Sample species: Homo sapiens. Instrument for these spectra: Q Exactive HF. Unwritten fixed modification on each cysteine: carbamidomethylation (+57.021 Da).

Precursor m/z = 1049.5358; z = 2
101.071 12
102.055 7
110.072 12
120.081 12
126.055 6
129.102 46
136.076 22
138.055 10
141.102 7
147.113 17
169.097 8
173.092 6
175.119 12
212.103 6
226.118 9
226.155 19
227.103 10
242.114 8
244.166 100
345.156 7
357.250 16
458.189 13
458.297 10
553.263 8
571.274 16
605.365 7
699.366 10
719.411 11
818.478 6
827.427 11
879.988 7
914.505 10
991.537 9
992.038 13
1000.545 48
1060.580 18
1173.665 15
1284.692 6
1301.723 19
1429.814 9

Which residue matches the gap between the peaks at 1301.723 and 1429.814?
Spacing 128.091 -> lysine (K), residue mass 128.095.

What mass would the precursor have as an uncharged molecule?
The calculation (m/z − 1.00728) × 2 returns 2097.057 Da.

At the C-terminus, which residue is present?
Lysine, symbol K.

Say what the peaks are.
y1 (147.113) | y2 (244.166) | y3 (357.250) | y4 (458.297) | y5 (605.365) | y6 (719.411) | y7 (818.478) | y9 (1060.580) | y10 (1173.665) | y11 (1301.723) | y12 (1429.814) | y15^2+ (879.988) | b2 (173.092) | y1-H2O (129.102) | y2-H2O (226.155) | y11-NH3 (1284.692) | y16-H3PO4^2+ (914.505) | b3-H3PO4 (242.114) | b5-H3PO4 (458.189) | b6-H3PO4 (571.274) | b7-H3PO4 (699.366) | b8-H3PO4 (827.427) | precursor-H3PO4^2+ (1000.545) | Q immonium (101.071) | F immonium (120.081)

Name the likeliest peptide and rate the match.
TAS(ph)TDLKQLNQVNFTLPK (90%); TAST(ph)DLKQLNQVNFTLPK (10%)
The site of the modification is ambiguous.

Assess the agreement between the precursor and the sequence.
The expected m/z is 1049.5326, making the error +3.0 ppm.

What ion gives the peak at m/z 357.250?
The ion y3 accounts for m/z 357.250: the last 3 residues (LPK), charge 1+.